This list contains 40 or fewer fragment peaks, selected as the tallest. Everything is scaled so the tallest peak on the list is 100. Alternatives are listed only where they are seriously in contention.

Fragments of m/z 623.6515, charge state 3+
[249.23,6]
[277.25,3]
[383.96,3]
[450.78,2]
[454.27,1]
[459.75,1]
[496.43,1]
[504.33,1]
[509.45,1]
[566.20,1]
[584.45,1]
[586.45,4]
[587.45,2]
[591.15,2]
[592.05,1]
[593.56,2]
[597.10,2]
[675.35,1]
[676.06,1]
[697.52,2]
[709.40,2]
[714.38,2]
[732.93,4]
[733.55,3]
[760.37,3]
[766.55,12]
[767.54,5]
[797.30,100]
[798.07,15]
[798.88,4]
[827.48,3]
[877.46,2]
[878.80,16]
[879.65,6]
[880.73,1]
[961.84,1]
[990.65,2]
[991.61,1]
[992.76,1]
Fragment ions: 766.55 (y6); 383.96 (y6++); 450.78 (y11+++); 732.93 (y12++ +D); 797.30 (y14++ +GA); 878.80 (y15++ +Y); 277.25 (b2 +IY); 990.65 (b9); 249.23 (a2); 767.54 (y6 iso1); 991.61 (b9 iso1)
Leading candidate: IYGADDIELLPEAQH[Carbamidomethyl]K
Confidence in the match: 0.20
Also possible: IYGADDIELLPE[Carbamidomethyl]AQHK, 0.20

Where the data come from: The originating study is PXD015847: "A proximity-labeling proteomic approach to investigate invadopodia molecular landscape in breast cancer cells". Origin (species): Homo sapiens. Recorded for this sample: strain: MDA-MB-231; material: cells; extract: avidin pulldown of biotinylated proteins. Proteins were subjected to digestion with trypsin. Source instrument: LTQ Orbitrap Velos. Fragment tolerance: 0.5 m/z.